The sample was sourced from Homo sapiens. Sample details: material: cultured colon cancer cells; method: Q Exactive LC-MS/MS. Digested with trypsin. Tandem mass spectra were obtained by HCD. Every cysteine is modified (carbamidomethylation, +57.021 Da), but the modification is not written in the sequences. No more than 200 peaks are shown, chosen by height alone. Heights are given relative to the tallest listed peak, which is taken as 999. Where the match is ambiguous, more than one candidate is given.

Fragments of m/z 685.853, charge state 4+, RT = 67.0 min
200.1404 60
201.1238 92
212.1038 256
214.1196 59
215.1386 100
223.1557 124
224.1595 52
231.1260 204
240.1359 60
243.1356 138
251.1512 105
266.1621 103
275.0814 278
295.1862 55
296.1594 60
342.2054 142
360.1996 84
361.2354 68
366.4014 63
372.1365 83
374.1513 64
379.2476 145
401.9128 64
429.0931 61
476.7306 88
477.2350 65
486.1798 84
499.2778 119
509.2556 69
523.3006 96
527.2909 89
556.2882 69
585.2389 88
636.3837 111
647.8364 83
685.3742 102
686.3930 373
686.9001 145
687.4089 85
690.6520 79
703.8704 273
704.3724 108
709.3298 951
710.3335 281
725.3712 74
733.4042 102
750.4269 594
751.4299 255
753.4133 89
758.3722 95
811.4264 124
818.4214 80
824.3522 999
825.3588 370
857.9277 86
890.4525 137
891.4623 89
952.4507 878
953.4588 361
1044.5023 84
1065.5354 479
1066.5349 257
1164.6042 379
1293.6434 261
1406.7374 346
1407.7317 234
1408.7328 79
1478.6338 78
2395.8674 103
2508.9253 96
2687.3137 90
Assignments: internal-SI 201.1238, internal-NP 212.1038, internal-NV 214.1196, internal-LE-CO 215.1386, internal-HI-CO 223.1557, internal-LE 243.1356, internal-HI 251.1512, b2 266.1621, internal-NC 275.0814, internal-VLE 342.2054, y3 360.1996, b3-H2O 361.2354, internal-PNC 372.1365, internal-CNV 374.1513, b3 379.2476, y8²⁺ 476.7306, y8²⁺+i 477.2350, internal-NPNC 486.1798, b5 523.3006, b6 636.3837, y12²⁺ 703.8704, y12²⁺+i 704.3724, y6 709.3298, y6+i 710.3335, b7-NH3 733.4042, b7 750.4269, b7+i 751.4299, y13²⁺ 753.4133, y7 824.3522, y7+i 825.3588, y15²⁺ 890.4525, y8 952.4507, y8+i 953.4588, y18-NH3²⁺ 1044.5023, y9 1065.5354, y9+i 1066.5349, y10 1164.6042, y11 1293.6434, y12 1406.7374, y12+i 1407.7317, y12+2i 1408.7328
Best hit: KHIGSINPNCNVLEVIKDGYENAR, 0.99
Elemental formula: C117H190N36O38S
Monoisotopic mass: 2739.3762 Da
Bond coverage: 15 of 23
Protein's organism: Homo sapiens
Neutral mass: 2739.383 Da
Order not shown by the fragments: K1-H2, G4-S5, P8-N9, C10-N11, G19-E21, N22-R24